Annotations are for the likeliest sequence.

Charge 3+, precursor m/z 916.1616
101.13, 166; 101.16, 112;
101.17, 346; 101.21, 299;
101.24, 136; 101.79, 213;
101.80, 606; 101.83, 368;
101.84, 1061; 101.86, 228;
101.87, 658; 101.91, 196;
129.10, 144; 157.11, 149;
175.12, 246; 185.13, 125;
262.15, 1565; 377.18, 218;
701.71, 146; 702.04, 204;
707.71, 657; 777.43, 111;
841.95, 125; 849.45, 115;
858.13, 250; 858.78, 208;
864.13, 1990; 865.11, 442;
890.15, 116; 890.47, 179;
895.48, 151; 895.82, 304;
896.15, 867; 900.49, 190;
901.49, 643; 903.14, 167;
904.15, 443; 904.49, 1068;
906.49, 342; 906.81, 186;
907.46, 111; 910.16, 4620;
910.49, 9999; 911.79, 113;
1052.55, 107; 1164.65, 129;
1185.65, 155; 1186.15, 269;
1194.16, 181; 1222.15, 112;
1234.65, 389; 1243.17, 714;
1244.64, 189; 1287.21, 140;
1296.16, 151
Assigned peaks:
175.12	y1 +R
262.15	y2 +S
377.18	y3 +D
185.13	b2 +AL
777.43	b14^2
841.95	b15^2 +E
1185.65	b21^2
1243.17	b22^2 +D
157.11	y1-H2O
900.49	y8-NH3
1052.55	b10-NH3
906.49	b16-H2O^2
1234.65	b22-NH3^2
910.16	p-H2O^3
910.49	p-NH3^3
1186.15	b21^2 M+1
Peptide candidates: {"ALVQVDEASRSQLREFGLLTRDSR": 0.90}
Modifications: none
Formula: C116H196N38O39
Error: +3.9 ppm
Explained intensity: 58%
Bond coverage: 6 of 23
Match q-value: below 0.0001
Residues whose order the peaks leave open: A1-L2, V3-R14, F16-R21

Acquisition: Sampled organism(s): Akkermansia muciniphila ATCC BAA-835. Conditions of this sample: strain: MucT (ATCC BAA-835); material: cells; medium: basal medium; treatment: vehicle control; time: 12 h. The enzyme used for digestion was trypsin. Instrument: Orbitrap Exploris 480; fragmentation: HCD.